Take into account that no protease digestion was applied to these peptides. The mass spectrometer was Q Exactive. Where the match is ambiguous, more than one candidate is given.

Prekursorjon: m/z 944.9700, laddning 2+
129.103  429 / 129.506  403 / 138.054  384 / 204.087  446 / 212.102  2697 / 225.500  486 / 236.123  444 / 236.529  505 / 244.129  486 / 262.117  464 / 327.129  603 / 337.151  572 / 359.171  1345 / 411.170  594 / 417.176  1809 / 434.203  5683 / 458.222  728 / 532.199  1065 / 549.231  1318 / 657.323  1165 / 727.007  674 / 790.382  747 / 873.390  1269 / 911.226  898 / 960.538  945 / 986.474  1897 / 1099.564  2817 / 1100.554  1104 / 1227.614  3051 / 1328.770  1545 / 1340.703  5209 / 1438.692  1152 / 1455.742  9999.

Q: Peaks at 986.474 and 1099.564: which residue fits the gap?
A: Gap 113.090: leucine or isoleucine (L/I), residue mass 113.084.

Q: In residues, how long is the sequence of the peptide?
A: Peptide length = 17 residues.

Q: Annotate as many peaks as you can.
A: 337.151 = y3+, 434.203 = y4+, 549.231 = y5+, 790.382 = y7+, 244.129 = b2+, 458.222 = b4+, 657.323 = b6+, 873.390 = b8+, 986.474 = b9+, 1099.564 = b10+, 1227.614 = b11+, 1340.703 = b12+, 1455.742 = b13+, 417.176 = y4-NH3+, 532.199 = y5-NH3+, 1438.692 = b13-NH3+, 212.102 = internal PN, 262.117 = internal NF, 327.129 = internal DPN, 359.171 = internal PNF

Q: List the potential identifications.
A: KDDVAQTDLLQIDPNFG (99%)

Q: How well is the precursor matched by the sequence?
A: From the calculated m/z, 944.9680, an error of +2.1 ppm follows.